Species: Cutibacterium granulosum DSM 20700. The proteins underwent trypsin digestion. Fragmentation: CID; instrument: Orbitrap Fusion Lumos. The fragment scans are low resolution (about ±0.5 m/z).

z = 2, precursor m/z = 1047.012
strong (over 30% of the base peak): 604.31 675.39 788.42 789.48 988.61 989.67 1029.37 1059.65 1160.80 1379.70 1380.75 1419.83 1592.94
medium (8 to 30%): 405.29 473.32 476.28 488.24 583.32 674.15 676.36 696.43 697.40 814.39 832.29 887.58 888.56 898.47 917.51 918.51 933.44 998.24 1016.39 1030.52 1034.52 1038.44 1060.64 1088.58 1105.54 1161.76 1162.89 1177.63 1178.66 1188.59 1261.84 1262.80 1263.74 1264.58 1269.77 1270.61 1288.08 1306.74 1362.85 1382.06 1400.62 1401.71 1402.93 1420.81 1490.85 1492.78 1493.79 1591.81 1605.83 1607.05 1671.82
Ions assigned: 405.29: y3+, 476.28: y4+, 604.31: y5+, 675.39: y6+, 788.42: y7+, 887.58: y8+, 988.61: y9+, 1059.65: y10+, 1160.80: y11+, 1261.84: y12+, 1362.85: y13+, 1419.83: y14+, 1591.81: y16+, 832.29: b9+, 933.44: b10+, 1034.52: b11+, 1105.54: b12+, 814.39: b9-H2O+, 1016.39: b11-H2O+, 1188.59: b13-H2O+, 1400.62: b15-H2O+, 1671.82: b18-NH3+, 676.36: y6+ M+1, 789.48: y7+ M+1, 989.67: y9+ M+1, 1060.64: y10+ M+1, 1161.76: y11+ M+1, 1262.80: y12+ M+1, 1420.81: y14+ M+1
Best hit: TDDVAGDGTTTATVLAQAMVR
P(correct): 0.99
Mods: none; Calculated monoisotopic mass: 2092.0106 Da; Matched intensity: 53%; Bond coverage: 13 of 20; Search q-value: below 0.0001; Protein match: Chaperonin GroEL (groEL, U1F8I4); Organism: Cutibacterium granulosum; Neutral mass: 2092.009 Da